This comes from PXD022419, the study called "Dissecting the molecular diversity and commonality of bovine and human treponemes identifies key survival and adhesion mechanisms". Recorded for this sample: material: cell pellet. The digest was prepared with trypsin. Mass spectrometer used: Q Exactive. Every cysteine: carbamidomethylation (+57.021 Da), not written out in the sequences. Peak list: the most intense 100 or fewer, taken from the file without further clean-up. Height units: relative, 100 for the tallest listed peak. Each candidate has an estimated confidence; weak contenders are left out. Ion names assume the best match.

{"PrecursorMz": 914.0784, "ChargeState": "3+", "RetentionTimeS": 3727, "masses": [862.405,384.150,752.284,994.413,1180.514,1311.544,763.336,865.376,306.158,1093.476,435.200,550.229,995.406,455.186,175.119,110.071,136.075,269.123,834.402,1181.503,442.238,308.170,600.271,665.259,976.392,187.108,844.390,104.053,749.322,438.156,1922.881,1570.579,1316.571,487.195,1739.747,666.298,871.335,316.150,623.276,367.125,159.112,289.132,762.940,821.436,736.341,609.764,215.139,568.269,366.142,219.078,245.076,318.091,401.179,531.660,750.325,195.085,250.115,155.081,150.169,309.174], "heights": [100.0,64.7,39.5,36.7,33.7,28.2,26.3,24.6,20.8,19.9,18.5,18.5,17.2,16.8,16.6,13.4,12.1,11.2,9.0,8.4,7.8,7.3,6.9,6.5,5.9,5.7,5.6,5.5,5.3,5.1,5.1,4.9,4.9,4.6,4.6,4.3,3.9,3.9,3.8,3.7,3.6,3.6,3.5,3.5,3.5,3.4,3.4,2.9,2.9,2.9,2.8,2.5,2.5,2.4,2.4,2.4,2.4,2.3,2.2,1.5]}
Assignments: 862.41 (b7) | 384.15 (internal PGND) | 752.28 (y6) | 994.41 (y8) | 1180.51 (y10) | 1311.54 (y11) | 763.34 (b6) | 865.38 (y7) | 306.16 (y2) | 1093.48 (y9) | 435.20 (y3) | 550.23 (y4) | 455.19 (internal PGNDA) | 175.12 (y1) | 110.07 (H immonium) | 136.08 (Y immonium) | 269.12 (internal PGN) | 308.17 (b3) | 600.27 (b5) | 665.26 (y5) | 976.39 (y8-H2O) | 187.11 (internal SV) | 844.39 (b7-H2O) | 104.05 (M immonium) | 1316.57 (b12) | 487.20 (internal GHYE) | 316.15 (internal SVE) | 623.28 (b11(2+)) | 159.11 (internal SV-CO) | 289.13 (y2-NH3) | 568.27 (internal PGNDAL) | 219.08 (internal MS) | 245.08 (internal DE) | 318.09 (internal SDD) | 195.09 (internal GH) | 155.08 (internal PG) | 309.17 (b3 iso1)
Candidates, best first: {"IGHYEYVPGNDALMSVEISDDEMR": 0.99}
Cleavages seen: 17 of 23
From protein: RNA-binding protein KhpB N-terminal domain-containing protein (HMPREF9195_00322, A0AA87TH49)